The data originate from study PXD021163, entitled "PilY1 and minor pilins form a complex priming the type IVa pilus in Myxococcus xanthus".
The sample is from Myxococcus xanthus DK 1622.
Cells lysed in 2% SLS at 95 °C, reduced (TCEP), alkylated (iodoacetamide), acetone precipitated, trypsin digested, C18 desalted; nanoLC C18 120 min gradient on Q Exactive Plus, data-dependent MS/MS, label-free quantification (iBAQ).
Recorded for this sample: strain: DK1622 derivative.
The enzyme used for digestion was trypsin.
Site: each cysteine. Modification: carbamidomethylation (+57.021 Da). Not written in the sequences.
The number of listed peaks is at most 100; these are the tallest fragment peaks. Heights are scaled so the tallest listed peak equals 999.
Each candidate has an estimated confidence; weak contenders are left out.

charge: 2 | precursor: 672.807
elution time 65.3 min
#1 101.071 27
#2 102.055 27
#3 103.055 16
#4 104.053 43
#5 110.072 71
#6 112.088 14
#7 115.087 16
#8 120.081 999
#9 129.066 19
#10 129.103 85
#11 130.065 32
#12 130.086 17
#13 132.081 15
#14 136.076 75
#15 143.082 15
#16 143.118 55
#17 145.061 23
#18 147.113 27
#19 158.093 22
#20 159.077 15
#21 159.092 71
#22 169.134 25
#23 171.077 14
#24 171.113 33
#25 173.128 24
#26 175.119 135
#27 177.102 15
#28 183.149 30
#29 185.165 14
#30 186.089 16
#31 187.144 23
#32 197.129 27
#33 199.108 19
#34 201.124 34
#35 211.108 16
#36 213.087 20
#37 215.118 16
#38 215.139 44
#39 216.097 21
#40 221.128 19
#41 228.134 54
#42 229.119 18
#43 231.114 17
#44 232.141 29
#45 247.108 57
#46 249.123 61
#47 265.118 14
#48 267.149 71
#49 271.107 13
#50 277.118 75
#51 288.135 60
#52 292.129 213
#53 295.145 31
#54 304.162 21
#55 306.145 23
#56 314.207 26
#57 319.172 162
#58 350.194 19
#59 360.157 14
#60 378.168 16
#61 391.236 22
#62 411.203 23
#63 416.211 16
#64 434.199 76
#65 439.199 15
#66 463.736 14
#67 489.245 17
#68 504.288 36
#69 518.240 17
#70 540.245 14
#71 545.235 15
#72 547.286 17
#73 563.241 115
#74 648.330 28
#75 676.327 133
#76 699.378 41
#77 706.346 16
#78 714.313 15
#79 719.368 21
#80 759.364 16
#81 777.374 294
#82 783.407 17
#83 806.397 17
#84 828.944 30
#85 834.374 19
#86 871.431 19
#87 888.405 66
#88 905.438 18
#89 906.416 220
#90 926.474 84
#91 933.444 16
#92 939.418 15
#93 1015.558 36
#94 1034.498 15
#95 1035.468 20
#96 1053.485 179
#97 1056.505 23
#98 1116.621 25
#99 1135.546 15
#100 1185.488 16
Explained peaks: y1 (175.119), y2 (232.141), y3 (319.172), y4 (434.199), y5 (563.241), y6 (676.327), y7 (777.374), y8 (906.416), y9 (1053.485), b2 (145.061), b3 (292.129), b4 (439.199), y1-NH3 (158.093), y5-H2O (545.235), y7-H2O (759.364), y8-H2O (888.405), y9-H2O (1035.468), y9-H2O(2+) (518.240), a4 (411.203), internal-TL-CO (187.144), internal-TL-H2O (197.129), internal-TL (215.139), internal-FE-CO (249.123), internal-FF-CO (267.149), internal-FE (277.118), internal-FF (295.145), internal-FET-H2O (360.157), internal-FET (378.168), immonium E (102.055), immonium R-NH3 (112.088), immonium F (120.081)
Rank 1: SGFFETLEN(+0.98)SGR, probability 0.99
PTMs: deamidation on N9 | Formula: C58H85N15O22 | Calculated mass: 1343.5994 Da | Explained intensity: 63% | Cleavages seen: 10 of 11 | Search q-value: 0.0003 | Protein: Lipoprotein (MXAN_7039, Q1CWS1) | Protein positions: 865-876 | Organism: Myxococcus xanthus | Observed mass: 1343.599 Da